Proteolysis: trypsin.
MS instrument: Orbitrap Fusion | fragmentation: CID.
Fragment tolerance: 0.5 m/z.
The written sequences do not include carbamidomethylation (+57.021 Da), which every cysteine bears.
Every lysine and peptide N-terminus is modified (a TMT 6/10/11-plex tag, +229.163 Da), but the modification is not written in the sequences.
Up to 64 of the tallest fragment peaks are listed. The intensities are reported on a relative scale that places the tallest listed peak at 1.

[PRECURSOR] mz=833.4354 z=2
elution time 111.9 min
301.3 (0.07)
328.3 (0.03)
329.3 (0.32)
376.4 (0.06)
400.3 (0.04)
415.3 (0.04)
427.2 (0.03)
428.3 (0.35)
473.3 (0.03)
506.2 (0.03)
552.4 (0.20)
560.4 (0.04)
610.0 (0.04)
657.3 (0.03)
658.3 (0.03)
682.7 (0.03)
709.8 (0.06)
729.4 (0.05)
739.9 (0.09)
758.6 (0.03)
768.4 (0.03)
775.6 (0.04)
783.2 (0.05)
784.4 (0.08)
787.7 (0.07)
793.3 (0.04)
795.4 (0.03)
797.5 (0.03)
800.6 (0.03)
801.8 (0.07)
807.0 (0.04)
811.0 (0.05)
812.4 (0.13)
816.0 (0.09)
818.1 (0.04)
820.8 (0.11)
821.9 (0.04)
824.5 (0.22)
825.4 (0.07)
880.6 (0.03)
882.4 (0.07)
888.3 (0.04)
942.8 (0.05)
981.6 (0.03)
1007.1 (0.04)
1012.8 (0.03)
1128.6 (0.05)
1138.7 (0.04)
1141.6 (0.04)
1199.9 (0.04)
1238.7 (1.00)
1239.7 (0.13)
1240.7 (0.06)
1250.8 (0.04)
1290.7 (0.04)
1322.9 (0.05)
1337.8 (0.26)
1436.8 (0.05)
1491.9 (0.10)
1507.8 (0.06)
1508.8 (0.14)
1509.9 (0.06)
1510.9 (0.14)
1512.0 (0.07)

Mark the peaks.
{"795.4": "y6+", "882.4": "y7+ +S", "981.6": "y8+ +V", "1141.6": "y9+ +C", "1238.7": "y10+ +P", "1337.8": "y11+ +V", "329.3": "b1+ +V", "428.3": "b2+ +V", "784.4": "b5+ +PCV", "942.8": "b7+ +SA", "1128.6": "b8+ +W", "1491.9": "b11+ +AYE", "301.3": "a1+", "400.3": "a2+", "657.3": "a4+", "824.5": "p-H2O++", "1239.7": "y10+ 13C"}

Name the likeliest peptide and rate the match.
VVPCVSAWAYER, probability 0.99

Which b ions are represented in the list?
b1, b2, b5, b7, b8 and b11.

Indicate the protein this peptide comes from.
Succinylglutamate desuccinylase / Aspartoacylase family protein (PAPYR_6486, A0ABQ8UKW6), residues 118 to 129.

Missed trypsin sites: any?
None.

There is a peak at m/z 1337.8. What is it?
The peak at m/z 1337.8 comes from y11+, that is, the last 11 residues (VPCVSAWAYER), charge 1+.